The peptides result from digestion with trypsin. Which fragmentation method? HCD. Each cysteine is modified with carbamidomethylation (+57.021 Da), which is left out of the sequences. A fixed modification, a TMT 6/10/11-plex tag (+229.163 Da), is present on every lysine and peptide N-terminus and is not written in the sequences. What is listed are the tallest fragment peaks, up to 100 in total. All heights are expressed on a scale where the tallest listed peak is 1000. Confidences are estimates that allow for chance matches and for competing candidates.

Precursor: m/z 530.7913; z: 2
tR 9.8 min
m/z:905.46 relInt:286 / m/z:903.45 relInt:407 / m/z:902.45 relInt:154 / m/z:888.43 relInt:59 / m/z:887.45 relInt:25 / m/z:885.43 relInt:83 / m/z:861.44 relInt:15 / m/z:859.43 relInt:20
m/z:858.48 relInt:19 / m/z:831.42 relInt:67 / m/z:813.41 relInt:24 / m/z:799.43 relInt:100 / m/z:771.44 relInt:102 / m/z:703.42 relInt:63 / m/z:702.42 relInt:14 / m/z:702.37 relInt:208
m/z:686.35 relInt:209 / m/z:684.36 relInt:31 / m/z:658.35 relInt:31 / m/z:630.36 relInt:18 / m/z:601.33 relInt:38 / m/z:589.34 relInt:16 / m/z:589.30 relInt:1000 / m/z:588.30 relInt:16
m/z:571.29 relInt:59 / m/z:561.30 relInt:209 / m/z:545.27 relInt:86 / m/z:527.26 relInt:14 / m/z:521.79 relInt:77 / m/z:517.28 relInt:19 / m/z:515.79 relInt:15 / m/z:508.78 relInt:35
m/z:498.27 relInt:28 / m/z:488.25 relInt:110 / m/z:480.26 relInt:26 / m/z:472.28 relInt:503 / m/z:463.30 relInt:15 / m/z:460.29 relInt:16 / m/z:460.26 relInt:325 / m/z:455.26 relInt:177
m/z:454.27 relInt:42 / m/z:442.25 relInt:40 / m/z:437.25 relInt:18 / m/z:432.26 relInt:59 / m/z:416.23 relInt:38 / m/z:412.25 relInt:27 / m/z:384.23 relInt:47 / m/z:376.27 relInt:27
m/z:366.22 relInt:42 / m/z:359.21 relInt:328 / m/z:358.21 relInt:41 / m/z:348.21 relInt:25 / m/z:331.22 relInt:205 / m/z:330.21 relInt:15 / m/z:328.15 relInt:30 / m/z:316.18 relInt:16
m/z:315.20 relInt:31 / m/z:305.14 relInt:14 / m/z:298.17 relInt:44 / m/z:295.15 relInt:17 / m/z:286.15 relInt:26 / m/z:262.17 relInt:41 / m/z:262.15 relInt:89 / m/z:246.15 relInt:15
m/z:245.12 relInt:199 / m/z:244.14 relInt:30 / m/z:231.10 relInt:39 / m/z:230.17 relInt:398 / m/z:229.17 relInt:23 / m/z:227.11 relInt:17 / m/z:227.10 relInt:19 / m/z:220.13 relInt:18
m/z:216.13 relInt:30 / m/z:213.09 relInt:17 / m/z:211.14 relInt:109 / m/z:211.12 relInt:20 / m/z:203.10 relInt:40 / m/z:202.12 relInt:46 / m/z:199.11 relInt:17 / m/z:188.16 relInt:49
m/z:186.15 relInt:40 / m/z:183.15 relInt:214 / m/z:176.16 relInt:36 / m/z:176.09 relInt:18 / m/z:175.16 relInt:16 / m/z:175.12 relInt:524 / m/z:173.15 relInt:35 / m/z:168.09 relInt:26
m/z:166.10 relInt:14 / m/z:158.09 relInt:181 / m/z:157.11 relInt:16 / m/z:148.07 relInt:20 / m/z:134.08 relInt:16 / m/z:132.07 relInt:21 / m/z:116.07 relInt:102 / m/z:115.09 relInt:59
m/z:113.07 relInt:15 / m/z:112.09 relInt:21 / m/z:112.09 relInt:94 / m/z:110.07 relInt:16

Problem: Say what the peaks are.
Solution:
112.09 → R-NH3 immonium
157.11 → y1-H2O
158.09 → y1-NH3
175.12 → y1
183.15 → internal PI-CO
199.11 → internal EP-CO
203.10 → internal TE-CO
211.14 → internal PI
213.09 → internal TE-H2O
227.10 → internal EP
230.17 → whole tag
231.10 → internal TE
244.14 → y2-H2O
245.12 → y2-NH3
262.15 → y2
298.17 → internal PIS
328.15 → internal TEP
331.22 → a1
358.21 → y3-NH3
359.21 → b1
432.26 → a2
442.25 → b2-H2O
454.27 → y4-H2O
455.26 → y4-NH3
460.26 → b2
472.28 → y4
521.79 → p-H2O++
561.30 → a3
571.29 → b3-H2O
589.30 → b3
601.33 → y5
684.36 → y6-H2O
686.35 → b4
702.37 → y6
771.44 → a5
799.43 → b5

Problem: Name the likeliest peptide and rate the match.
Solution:
* ETEPISR | 99%

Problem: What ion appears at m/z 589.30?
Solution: Identity of m/z 589.30: b3 - the first 3 residues (ETE), charge 1+.

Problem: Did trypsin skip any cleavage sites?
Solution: No.

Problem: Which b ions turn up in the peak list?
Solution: b1, b2, b3, b4 and b5.

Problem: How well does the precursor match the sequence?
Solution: Computed m/z 530.7954, giving -7.8 ppm error.